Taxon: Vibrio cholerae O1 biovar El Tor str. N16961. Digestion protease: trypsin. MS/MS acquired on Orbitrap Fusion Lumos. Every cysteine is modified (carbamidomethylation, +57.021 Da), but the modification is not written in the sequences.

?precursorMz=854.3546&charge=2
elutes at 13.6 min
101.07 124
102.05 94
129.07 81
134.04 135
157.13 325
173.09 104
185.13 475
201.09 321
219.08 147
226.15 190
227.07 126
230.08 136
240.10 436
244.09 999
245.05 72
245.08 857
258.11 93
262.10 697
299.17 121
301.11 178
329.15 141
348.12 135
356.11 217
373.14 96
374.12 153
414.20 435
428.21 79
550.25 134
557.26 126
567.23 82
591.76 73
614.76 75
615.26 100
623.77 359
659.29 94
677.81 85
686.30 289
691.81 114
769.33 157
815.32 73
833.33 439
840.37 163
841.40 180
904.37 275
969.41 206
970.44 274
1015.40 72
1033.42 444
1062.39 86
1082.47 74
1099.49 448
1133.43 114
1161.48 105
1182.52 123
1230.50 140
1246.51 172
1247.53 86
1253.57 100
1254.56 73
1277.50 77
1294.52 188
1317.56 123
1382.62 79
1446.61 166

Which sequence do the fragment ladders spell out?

The neutral mass is 1706.695 Da for the 2+ precursor at m/z 854.3546.

Here is the y series, read from the C-terminus and starting from water plus a proton (19.018):
y1 134.04: +115.02 = D
y2 262.10: +128.06 = Q
y ion 1294.52: +1032.42 = an open gap
Delta mass, final y ion to intact peptide (MH+): 413.18 = an open gap

b-ion ladder, read starting at the N-terminus, from a single proton (1.007):
b2 185.13: +184.12 = tentatively A + L/I, order unknown
b3 299.17: +114.04 = N
b4 414.20: +115.03 = D
b ion 841.40: +427.20 = an open gap
b ion 970.44: +129.04 = E
b ion 1099.49: +129.05 = E
b ion 1246.51: +147.02 = M(+15.99)
b ion 1317.56: +71.05 = A
b ion 1446.61: +129.05 = E
Difference between MH+ less water and the last b ion: 243.08 = tentatively D + Q, or E + N, or G + W, order unknown

From these steps alone: [184.12 Da]ND[427.20 Da]EEM(ox)AEQD.

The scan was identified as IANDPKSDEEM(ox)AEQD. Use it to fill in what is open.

IA weighs 184.121, for the gap of 184.12.
PKSD weighs 427.207, for the gap of 427.20.
Calculated mass 1706.694 Da; observed 1706.695 Da.

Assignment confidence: 99%
Annotation: 244.09 = y2-H2O, 245.08 = y2-NH3, 262.10 = y2, 185.13 = b2, 1099.49 = b10, 240.10 = int. EQ-H2O, 414.20 = b4, 623.77 = b11++, 157.13 = a2, 201.09 = int. AE, 686.30 = int. PKSDEE, 970.44 = b9, 226.15 = int. PK, 1294.52 = y11, 841.40 = b8, 301.11 = int. AND, 1246.51 = b11, 1446.61 = b13, 374.12 = y3-NH3, 219.08 = int. M(ox)A, 329.15 = int. AEQ, 1230.50 = y11-CH4SO, 230.08 = int. ND, 348.12 = int. EM(ox)A, 134.04 = y1, 550.25 = b10++, 557.26 = int. PKSDE, 101.07 = imm Q, 1317.56 = b12, 1182.52 = b11-CH4SO, 299.17 = b3, 173.09 = int. AE-CO, 1253.57 = b12-CH4SO, 615.26 = b11-H2O++ M+1, 373.14 = y3-H2O, 659.29 = b12++, 102.05 = imm E, 258.11 = int. EQ, 428.21 = int. DPKS, 614.76 = b11-H2O++, 1082.47 = b10-NH3